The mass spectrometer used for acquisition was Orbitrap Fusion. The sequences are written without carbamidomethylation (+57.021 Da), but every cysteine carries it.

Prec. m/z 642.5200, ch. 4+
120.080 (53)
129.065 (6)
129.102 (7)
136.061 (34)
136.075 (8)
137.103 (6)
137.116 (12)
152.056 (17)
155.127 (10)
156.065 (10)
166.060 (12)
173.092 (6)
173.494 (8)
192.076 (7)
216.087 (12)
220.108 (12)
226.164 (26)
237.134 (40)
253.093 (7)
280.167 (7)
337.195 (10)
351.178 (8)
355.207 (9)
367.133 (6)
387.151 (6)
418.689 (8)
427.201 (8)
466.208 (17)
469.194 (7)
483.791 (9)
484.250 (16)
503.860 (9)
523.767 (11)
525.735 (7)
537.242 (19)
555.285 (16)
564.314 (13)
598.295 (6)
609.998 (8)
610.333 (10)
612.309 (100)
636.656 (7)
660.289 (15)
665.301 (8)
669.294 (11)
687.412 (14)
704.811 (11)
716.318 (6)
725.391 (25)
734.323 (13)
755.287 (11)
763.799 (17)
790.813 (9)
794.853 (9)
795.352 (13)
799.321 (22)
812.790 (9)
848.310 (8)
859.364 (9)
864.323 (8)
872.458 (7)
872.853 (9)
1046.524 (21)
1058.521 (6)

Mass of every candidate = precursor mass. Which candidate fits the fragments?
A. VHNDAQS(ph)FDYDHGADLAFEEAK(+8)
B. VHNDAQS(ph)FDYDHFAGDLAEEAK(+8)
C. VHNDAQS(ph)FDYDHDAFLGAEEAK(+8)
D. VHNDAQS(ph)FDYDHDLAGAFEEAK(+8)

(C)
b and y ions matched: 14 for A, 16 for B, 20 for C and 15 for D.

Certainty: firm, 99%
Fragment ions:
| m/z | ion |
|---|---|
| 120.080 | imm. F |
| 129.065 | int. GA |
| 136.075 | imm. Y |
| 137.116 | y1-H2O |
| 155.127 | y1 |
| 226.164 | y2 |
| 237.134 | b2 |
| 253.093 | int. DH |
| 337.195 | y3-H2O |
| 351.178 | b3 |
| 355.207 | y3 |
| 367.133 | int. HND |
| 387.151 | int. GAEE |
| 466.208 | b4 |
| 484.250 | y4 |
| 503.860 | b12^3 |
| 537.242 | b5 |
| 555.285 | y5 |
| 598.295 | y11^2 |
| 612.309 | y6 |
| 665.301 | b6 |
| 725.391 | y7 |
| 734.323 | b7-H3PO4 |
| 755.287 | b12^2 |
| 763.799 | b13-H3PO4^2 |
| 794.853 | y14^2 |
| 795.352 | y14^2 13C |
| 799.321 | b14-H3PO4^2 |
| 812.790 | b13^2 |
| 848.310 | b14^2 |
| 872.458 | y8 |
| 872.853 | b15-H3PO4^2 |
| 1058.521 | y10 |